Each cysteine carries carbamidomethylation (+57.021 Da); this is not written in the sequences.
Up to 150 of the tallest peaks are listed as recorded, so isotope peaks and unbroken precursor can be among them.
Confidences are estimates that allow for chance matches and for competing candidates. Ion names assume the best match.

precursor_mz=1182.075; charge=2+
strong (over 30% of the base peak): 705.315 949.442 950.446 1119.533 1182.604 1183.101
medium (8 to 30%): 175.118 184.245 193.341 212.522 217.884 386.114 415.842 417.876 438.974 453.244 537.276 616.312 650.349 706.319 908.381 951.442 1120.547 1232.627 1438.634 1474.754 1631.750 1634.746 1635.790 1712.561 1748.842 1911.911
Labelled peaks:
175.118 y1
705.315 y5
949.442 y7
1119.533 y9
1232.627 y10
1474.754 y12
1634.746 y13
453.244 b5
616.312 b6
706.319 y5 M+1
950.446 y7 M+1
951.442 y7 M+2
ID: PGLGQYLCNQLGLPFPCLCR
Certainty: 0.90
PTMs: only the fixed ones
Formula: C104H163N29O28S3
Matched intensity: 50%
Backbone bonds with an ion: 9 of 19
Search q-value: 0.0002
Observed mass: 2362.135 Da
Stretches of unproven order: P1-Q5, N9-Q10, G12-L13, P14-F15, P16-C19

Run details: Sample organism: Homo sapiens. Recorded for this sample: material: retinal pigment epithelium, organelle-enriched fraction; clinical group: no AMD (Minnesota Grading System stage 1). Protein digestion was performed with trypsin. Mass spectrometer: Orbitrap Fusion Lumos.